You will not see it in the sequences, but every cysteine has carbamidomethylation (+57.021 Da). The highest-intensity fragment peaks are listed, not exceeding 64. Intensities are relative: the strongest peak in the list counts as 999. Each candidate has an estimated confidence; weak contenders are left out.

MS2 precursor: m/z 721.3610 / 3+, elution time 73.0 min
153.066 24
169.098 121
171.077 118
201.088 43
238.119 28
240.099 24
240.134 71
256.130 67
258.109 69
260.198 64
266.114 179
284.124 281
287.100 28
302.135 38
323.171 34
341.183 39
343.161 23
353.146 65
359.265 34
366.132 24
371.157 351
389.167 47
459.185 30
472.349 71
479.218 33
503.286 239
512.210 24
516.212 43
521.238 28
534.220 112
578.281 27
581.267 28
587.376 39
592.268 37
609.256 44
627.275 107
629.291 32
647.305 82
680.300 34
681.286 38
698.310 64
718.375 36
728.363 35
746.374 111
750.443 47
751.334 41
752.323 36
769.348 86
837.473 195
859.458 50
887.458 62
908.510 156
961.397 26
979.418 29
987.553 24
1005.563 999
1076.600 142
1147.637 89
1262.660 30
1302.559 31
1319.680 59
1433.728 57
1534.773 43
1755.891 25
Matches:
1. (ac)-ASTSPAATNGDAAPASYDLVLK (99%)
PTMs: acetylation on the N-terminus | Calculated mass: 2161.0539 Da | Error: +3.4 ppm | Matched intensity: 72% | Protein: Eukaryotic translation initiation factor 3 subunit E (INT6, A0A8S9A3I4) | Taxon: Sordaria macrospora
Ions assigned:
mz,ion
169.10,int PA
201.09,b2+
238.12,int SPA-H2O
240.13,int PAA
256.13,int SPA
258.11,int DAA
260.20,y2+
284.12,b3-H2O+
287.10,int NGD
302.14,b3+
341.18,int PAAT
359.27,y3+
366.13,int SYD
371.16,b4-H2O+
389.17,b4+
472.35,y4+
479.22,int SYDL
503.29,y9++
534.22,int PASYD
587.38,y5+
647.31,int PASYDL
750.44,y6+
837.47,y7+
887.46,y18++
908.51,y8+
987.55,y9-H2O+
1005.56,y9+
1076.60,y10+
1147.64,y11+
1262.66,y12+
1319.68,y13+
1433.73,y14+
1534.77,y15+
1755.89,y18-H2O+

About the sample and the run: The sample under study is from Sordaria macrospora. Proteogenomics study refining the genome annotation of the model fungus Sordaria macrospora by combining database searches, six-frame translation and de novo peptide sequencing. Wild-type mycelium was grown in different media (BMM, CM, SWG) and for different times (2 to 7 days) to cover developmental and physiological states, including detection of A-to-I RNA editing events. Sample details: strain: R19027 (wild type); genotype: wild type; genome: PRJNA391581; material: mycelium; time: 7 days; medium: BMM liquid medium; method: trypsin digestion, pH 8. Digestion protease: trypsin.